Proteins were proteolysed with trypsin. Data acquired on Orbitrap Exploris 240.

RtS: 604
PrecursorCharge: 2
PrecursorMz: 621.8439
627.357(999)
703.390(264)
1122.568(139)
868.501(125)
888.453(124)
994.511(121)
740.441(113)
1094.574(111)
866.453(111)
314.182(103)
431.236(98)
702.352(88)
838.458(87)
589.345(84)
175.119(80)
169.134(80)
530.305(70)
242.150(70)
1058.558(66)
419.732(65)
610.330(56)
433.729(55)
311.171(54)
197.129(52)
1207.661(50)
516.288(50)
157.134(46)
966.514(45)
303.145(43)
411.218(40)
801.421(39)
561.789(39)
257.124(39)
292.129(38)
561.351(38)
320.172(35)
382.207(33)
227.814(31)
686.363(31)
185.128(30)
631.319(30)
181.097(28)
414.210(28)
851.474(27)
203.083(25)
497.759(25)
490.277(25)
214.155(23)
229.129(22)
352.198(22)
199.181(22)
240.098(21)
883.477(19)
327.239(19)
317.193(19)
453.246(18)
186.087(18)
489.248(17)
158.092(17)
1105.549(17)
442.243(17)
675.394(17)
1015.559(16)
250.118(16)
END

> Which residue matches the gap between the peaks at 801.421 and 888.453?
Here the gap is 87.032, a match for serine (S) with its residue mass of 87.032.

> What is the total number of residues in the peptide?
13 residues long.

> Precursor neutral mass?
The value is 1241.673 Da, the product of (m/z − 1.00728) and 2.

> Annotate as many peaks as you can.
y1 +R 175.119, y3 +AA 317.193, y5 +AQ 516.288, y6 +D 631.319, y7 +A 702.352, y8 +V 801.421, y9 +S 888.453, y11 +GL 1058.558, b2 +AL 185.128, b3 +G 242.150, y1-NH3 158.092, y2-NH3 229.129, a2 157.134, a3 214.155

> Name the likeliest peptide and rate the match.
ALGLSVADAQAAR
ID confidence: confident
Likely co-fragmented peptide: YRLGVNYQQIPVNAAR (3+, m/z 621.34): b2 320.172, y4 431.236, b4 490.277, y5 530.305, b5 589.345, y6 627.357, b6 703.390, y7 740.441, b7 866.453, y8 868.501, b8 994.511, b9 1122.568